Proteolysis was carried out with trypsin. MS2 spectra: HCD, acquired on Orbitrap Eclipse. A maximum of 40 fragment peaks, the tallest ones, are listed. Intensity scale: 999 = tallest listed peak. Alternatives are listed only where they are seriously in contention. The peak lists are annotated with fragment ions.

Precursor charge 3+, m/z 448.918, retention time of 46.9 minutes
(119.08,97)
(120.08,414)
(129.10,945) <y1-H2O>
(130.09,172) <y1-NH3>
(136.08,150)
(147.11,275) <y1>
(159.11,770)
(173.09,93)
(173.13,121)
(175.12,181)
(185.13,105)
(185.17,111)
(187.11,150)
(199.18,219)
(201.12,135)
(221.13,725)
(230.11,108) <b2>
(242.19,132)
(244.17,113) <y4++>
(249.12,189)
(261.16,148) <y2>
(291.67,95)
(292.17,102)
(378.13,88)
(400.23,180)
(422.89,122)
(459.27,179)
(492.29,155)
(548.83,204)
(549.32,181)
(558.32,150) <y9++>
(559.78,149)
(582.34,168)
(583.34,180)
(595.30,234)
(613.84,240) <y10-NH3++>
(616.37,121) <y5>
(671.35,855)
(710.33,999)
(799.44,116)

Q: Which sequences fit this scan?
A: TQEELKELLNK
Est. probability: 0.99

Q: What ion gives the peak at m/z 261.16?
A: The ion y2 gives the peak at m/z 261.16; it corresponds to the last 2 residues (NK), charge 1+.

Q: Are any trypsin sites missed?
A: Total missed: 1 (after K6).

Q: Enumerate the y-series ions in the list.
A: y1, y2, y4, y5 and y9.

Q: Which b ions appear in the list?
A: b2.